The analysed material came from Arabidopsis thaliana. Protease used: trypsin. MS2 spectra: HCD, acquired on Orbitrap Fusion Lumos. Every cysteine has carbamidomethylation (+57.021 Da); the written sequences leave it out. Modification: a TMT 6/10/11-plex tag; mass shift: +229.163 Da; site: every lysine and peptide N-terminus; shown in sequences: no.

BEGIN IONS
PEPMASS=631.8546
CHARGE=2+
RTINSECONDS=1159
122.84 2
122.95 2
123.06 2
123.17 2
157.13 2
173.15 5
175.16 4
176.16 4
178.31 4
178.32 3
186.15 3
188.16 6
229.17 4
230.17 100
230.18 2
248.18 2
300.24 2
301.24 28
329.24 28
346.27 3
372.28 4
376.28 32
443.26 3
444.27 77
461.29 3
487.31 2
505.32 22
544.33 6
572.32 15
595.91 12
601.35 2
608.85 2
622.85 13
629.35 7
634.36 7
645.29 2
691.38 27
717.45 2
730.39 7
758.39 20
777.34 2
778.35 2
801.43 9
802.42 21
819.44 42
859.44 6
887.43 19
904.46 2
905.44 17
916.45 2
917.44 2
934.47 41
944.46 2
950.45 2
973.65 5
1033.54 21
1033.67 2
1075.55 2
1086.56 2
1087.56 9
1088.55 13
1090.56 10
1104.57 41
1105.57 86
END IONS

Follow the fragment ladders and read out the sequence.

Neutral precursor mass: 1261.695 Da, from m/z 631.8546 at charge 2+.

In the y series, reading runs from the C-terminus and begins at water plus a proton (19.018):
y1 376.28: +357.26 = K(+229.16)
y2 505.32: +129.04 = E
y3 634.36: +129.04 = E
y4 691.38: +57.02 = G
y5 819.44: +128.06 = Q
y6 934.47: +115.03 = D
Last y ion to MH+: 328.23 = V with the terminal +229.16

b series, reading in from the N-terminus, initial value a proton (1.007):
b1 329.24: +328.23 = V with the terminal +229.16
b2 444.27: +115.03 = D
b3 572.32: +128.05 = Q
b4 629.35: +57.03 = G
b5 758.39: +129.04 = E
b6 887.43: +129.04 = E
Interval from the last b ion to the full peptide (MH+ less H2O): 357.26 = K(+229.16)

The spectrum matches VDQGEEK, whose calculated mass is 1261.692 Da.

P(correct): 99%
Peak identities:
m/z 376.28: y1
m/z 505.32: y2
m/z 634.36: y3
m/z 691.38: y4
m/z 819.44: y5
m/z 934.47: y6
m/z 329.24: b1
m/z 444.27: b2
m/z 572.32: b3
m/z 629.35: b4
m/z 758.39: b5
m/z 887.43: b6
m/z 487.31: y2-H2O
m/z 801.43: y5-H2O
m/z 802.42: y5-NH3
m/z 916.45: y6-H2O
m/z 917.44: y6-NH3
m/z 301.24: a1
m/z 544.33: a3
m/z 601.35: a4
m/z 730.39: a5
m/z 859.44: a6
m/z 622.85: precursor-H2O++
m/z 230.17: intact tag